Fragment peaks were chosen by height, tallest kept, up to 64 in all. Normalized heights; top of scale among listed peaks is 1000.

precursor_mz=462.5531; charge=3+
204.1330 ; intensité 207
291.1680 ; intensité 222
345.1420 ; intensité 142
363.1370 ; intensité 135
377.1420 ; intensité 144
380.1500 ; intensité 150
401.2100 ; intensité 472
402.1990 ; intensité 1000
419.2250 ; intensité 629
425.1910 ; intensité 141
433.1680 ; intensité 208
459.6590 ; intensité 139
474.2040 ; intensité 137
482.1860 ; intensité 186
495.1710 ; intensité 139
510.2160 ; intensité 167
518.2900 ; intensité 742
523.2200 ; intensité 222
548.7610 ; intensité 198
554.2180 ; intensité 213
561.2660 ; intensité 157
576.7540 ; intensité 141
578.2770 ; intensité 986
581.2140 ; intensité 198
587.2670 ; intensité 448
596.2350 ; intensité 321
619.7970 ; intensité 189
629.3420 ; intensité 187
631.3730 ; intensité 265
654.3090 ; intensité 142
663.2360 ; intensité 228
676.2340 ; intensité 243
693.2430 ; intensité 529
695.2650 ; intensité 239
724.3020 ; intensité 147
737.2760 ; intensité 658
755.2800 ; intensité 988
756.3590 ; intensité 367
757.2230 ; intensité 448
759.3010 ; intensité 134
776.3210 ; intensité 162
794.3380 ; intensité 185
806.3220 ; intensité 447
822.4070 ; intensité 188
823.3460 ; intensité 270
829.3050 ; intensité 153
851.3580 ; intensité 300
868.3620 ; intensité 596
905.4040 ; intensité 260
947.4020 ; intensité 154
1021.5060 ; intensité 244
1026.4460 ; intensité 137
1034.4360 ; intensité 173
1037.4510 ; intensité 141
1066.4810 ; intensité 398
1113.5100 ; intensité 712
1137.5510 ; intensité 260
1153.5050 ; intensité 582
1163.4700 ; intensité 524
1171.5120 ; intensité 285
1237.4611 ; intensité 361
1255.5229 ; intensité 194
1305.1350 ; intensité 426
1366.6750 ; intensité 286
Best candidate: EVATNSELVQSGK plus an aluminium ion in place of three protons (+23.958 Da), site not determined, fairly confident, 90%
Labelled peaks: 204.1330 y2 | 291.1680 y3 | 401.2100 b4 | 402.1990 y4-17 | 419.2250 y4 | 518.2900 y5 | 619.7970 y12-18^2+ | 631.3730 y6 | 737.2760 b7-18 | 755.2800 b7 | 868.3620 b8

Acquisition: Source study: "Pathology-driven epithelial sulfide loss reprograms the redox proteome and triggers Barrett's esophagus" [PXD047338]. Sample species: Homo sapiens. The study examines protein persulfidation and total proteome changes in esophageal epithelium across healthy squamous, reflux-exposed (GERD) and metaplastic (Barrett's esophagus) tissue from patients. Experimental models altering hydrogen sulfide levels are also used. Conditions of this sample: material: esophageal biopsy. Digestion of the proteins employed trypsin. Instrument for these spectra: timsTOF Pro 2.